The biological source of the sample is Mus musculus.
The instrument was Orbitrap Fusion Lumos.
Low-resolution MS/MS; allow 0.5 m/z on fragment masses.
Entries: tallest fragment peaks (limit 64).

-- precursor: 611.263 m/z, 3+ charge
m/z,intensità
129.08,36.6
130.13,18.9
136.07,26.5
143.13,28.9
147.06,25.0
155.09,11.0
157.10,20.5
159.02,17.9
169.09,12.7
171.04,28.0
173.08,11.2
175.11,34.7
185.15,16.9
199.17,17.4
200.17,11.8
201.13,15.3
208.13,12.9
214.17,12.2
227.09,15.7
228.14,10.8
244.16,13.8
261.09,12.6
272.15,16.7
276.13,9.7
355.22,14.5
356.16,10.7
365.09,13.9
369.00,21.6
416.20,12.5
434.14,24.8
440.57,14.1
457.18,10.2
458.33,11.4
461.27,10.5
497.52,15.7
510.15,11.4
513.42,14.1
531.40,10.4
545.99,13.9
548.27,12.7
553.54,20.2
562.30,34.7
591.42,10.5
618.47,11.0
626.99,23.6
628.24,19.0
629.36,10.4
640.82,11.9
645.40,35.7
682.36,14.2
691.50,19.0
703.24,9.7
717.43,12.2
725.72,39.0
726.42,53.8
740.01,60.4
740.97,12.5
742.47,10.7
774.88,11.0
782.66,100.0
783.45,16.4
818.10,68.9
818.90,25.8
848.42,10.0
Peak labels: 175.11: y1 | 562.30: y8(2+) | 626.99: y9(2+) | 774.88: y11(2+) | 171.04: b2 | 157.10: y1-H2O | 848.42: y6-NH3 | 725.72: y11-H3PO4(2+) | 782.66: y12-H3PO4(2+) | 818.10: y13-H3PO4(2+) | 143.13: a2 | 691.50: y10(2+) or b11(2+)
Proposed peptide: VALS[+79.9663]EEEEEERFER
Estimated probability: 0.99
Mods: phosphorylation on S4
Calculated mass: 1830.7673 Da
Matched intensity: 32%
Source protein: Islet cell autoantigen 1-like protein (Ica1l, Q3TY65)
Taxon: Mus musculus